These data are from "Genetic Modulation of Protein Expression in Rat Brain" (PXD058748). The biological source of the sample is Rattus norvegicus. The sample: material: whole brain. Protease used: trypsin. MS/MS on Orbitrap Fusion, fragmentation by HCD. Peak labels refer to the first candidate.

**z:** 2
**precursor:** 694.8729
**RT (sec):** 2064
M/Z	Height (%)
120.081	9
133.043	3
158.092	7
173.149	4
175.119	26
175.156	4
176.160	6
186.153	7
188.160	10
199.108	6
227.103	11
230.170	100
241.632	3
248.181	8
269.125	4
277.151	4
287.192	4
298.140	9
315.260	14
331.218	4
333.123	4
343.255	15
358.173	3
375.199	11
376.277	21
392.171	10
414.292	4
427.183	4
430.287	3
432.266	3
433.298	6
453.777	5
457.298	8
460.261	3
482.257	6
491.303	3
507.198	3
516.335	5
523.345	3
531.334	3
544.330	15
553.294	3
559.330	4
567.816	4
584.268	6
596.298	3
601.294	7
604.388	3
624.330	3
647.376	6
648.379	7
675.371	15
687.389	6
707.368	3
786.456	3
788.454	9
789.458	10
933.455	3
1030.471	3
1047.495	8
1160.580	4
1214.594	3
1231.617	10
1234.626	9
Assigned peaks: 158.092 is y1-NH3, 175.119 is y1, 230.170 is intact tag, 298.140 is int(PEA), 315.260 is a1, 333.123 is int(NSM), 343.255 is b1, 358.173 is y3-NH3, 375.199 is y3, 427.183 is int(PEAE), 457.298 is b2, 516.335 is a3, 544.330 is b3, 584.268 is y5-NH3, 601.294 is y5, 647.376 is a4, 675.371 is b4, 788.454 is b5
Best match: [+229.1629]-LNSMLPEAER
Confidence: 99%
Alternative assignments: none close
Mods: a TMT 6/10/11-plex tag on the N-terminus
Formula: C56[13C]4H102N15[15N]O19S
Mass error: -1.4 ppm
Intensity explained: 51%
From protein: BLOC-1-related complex subunit 5 (Borcs5, F7EXS9)
Location: 173-182
Species: Rattus norvegicus
Observed mass: 1387.731 Da
Order not fixed by the main ion series: P6-E7, A8-E9
Further peaks fit a co-eluting peptide: [+229.1629]-LSEAGVLDK[+229.1629] (2+), giving 376.277 is y1, 430.287 is b2, 491.303 is y2, 559.330 is b3, 604.388 is y3, 687.389 is b5, 786.456 is b6